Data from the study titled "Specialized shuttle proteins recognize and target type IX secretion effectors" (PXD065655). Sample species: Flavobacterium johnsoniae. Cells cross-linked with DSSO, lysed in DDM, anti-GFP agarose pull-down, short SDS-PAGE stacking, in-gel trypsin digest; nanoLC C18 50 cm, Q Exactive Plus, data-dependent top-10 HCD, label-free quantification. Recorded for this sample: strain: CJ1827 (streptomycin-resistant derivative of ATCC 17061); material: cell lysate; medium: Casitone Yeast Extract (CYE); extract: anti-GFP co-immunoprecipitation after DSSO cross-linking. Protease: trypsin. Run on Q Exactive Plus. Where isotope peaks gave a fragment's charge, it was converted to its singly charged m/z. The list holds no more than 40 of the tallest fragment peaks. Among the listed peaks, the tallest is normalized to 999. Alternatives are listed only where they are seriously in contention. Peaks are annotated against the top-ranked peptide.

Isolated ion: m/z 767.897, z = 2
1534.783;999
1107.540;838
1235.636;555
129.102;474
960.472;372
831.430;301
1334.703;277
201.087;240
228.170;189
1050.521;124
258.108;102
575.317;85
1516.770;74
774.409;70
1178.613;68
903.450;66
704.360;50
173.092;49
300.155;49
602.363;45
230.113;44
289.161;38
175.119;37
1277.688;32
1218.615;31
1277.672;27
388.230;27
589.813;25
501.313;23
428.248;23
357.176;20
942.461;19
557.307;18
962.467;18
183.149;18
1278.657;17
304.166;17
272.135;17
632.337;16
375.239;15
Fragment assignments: 175.12 = y1 +R, 289.16 = y2 +N, 388.23 = y3 +V, 501.31 = y4 +L, 602.36 = y5 +T, 774.41 = y6 +D(cam), 831.43 = y7 +G, 960.47 = y8 +E, 1107.54 = y9 +F, 1235.64 = y10 +K, 1334.70 = y11 +V, 201.09 = b2 +AE, 300.16 = b3 +V, 428.25 = b4 +K, 575.32 = b5 +F, 704.36 = b6 +E, 272.14 = y2-NH3, 942.46 = y8-H2O, 1218.62 = y10-NH3, 557.31 = b5-H2O, 173.09 = a2, 1534.78 = precursor, 228.17 = internal VK, 375.24 = internal VKF
Candidate: AEVKFEGD(cam)TLVNR (very likely, 90%)
Explained intensity: 79% | Bonds covered: 11 of 12 | Protein: Green fluorescent protein (GFP, P42212) | Location: 110-122 | Order taken from the database: A1-E2